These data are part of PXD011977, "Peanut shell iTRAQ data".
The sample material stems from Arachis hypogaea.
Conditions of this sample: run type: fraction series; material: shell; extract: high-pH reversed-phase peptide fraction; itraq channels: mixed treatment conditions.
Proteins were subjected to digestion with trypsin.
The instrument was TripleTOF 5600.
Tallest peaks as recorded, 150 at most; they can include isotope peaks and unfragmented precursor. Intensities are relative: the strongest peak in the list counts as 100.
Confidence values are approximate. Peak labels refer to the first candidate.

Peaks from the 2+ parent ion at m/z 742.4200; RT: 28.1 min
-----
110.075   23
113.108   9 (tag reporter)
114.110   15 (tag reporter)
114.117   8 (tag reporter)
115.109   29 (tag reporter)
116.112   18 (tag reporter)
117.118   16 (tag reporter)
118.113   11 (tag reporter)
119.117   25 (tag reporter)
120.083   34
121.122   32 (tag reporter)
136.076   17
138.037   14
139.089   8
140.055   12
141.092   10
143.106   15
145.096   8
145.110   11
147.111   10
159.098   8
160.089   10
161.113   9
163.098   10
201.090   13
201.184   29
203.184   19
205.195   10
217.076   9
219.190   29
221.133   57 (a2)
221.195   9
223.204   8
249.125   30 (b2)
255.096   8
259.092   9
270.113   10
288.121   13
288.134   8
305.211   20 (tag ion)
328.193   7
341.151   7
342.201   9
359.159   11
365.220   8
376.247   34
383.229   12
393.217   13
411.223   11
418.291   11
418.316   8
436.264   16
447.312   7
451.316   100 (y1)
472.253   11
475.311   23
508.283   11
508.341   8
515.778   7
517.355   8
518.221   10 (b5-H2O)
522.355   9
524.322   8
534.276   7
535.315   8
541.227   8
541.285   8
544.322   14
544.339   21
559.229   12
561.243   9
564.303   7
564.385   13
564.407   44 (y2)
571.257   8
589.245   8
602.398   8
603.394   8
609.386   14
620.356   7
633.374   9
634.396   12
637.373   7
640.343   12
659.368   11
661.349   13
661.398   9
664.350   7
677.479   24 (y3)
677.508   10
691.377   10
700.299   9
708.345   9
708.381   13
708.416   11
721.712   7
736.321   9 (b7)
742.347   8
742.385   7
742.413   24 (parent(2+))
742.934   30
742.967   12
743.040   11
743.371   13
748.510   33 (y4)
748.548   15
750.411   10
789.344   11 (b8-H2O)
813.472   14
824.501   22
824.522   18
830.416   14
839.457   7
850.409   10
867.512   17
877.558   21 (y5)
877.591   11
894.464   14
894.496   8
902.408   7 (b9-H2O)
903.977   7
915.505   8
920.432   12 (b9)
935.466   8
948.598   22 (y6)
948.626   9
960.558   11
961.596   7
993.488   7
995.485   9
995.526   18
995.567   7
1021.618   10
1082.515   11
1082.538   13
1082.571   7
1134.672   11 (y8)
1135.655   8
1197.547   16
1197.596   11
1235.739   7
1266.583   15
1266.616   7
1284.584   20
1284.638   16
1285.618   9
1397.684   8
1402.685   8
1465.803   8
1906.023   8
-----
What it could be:
  TFTGEAEALLK(+304.21) [0.99]
Mods: an iTRAQ 8-plex tag on K11; Elemental formula: C60[13C]7H110N15[15N]O21; Theoretical neutral mass: 1482.8237 Da; Cleavages seen: 8 of 10; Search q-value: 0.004